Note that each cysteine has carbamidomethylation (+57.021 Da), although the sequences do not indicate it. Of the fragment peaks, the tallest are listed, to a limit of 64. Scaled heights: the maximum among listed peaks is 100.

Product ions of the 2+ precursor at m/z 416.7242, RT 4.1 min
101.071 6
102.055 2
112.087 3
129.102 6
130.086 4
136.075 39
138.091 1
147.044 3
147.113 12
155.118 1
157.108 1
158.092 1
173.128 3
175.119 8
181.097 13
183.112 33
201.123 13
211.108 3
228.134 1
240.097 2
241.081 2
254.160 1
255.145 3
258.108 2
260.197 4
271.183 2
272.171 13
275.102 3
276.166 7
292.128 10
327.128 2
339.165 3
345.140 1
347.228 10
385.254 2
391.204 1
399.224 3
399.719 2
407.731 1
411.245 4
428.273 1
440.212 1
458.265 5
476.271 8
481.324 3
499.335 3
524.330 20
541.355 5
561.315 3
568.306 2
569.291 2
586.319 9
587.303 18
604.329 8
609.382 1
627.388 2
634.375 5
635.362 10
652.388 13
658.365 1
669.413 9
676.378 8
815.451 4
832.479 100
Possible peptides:
1. EVQESLK (high, 99%)
PTMs: none
Calculated monoisotopic mass: 831.4338 Da
Bonds covered: 5 of 6
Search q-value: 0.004
Observed mass: 831.434 Da
Order not shown by the fragments: E1-V2
Fragment ions: 101.07 (Q immonium); 102.06 (a1); 129.10 (y1-H2O); 130.09 (y1-NH3); 147.11 (y1); 201.12 (a2); 211.11 (b2-H2O); 260.20 (y2); 327.13 (int(QES-H2O)); 339.17 (b3-H2O); 345.14 (int(QES)); 347.23 (y3); 458.27 (y4-H2O); 476.27 (y4); 586.32 (y5-H2O); 587.30 (y5-NH3); 604.33 (y5)

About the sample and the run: Proteins were proteolysed with trypsin. Spectra from Orbitrap Fusion Lumos.